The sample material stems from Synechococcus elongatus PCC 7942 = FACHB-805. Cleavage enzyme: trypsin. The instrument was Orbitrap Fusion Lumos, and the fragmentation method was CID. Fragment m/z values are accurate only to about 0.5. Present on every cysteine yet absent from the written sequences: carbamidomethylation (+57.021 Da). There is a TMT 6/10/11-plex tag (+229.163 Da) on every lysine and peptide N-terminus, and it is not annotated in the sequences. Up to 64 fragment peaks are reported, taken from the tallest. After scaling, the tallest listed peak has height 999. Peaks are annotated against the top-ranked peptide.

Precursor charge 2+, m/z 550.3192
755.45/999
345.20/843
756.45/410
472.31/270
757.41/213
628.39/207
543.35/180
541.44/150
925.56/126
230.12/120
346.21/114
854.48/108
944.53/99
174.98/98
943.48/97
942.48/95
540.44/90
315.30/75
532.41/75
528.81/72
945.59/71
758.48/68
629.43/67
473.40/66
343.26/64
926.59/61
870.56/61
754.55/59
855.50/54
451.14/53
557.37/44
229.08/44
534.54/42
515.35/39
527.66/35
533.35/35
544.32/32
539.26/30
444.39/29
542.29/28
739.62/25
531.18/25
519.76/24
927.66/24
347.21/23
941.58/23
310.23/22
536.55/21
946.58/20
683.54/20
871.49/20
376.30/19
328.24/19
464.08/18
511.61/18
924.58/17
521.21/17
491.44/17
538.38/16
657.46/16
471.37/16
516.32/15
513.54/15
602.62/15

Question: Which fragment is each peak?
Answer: y1 at 174.98, y3 at 345.20, y5 at 557.37, y6 at 628.39, y7 at 757.41, b1 at 343.26, b2 at 472.31, b3 at 543.35, b5 at 755.45, b6 at 854.48, b7 at 925.56, y2-NH3 at 229.08, y5-H2O at 539.26, a1 at 315.30, a2 at 444.39, a3 at 515.35, precursor-H2O^2+ at 541.44, b2 iso1 at 473.40, b3 iso1 at 544.32, y6 iso1 at 629.43, b5 iso1 at 756.45, y7 iso1 at 758.48, b6 iso1 at 855.50, b7 iso1 at 926.59

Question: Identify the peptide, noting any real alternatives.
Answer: LEAPDVAR
Probability: 0.99

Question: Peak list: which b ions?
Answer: b1, b2, b3, b5, b6 and b7.

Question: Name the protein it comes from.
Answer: tRNA threonylcarbamoyladenosine biosynthesis protein TsaE (Synpcc7942_0387, Q31RA0), residues 81 to 88.

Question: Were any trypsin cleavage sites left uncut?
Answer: None.

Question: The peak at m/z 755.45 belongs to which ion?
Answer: The ion observed at m/z 755.45 is b5. It represents the first 5 residues (LEAPD), charge 1+.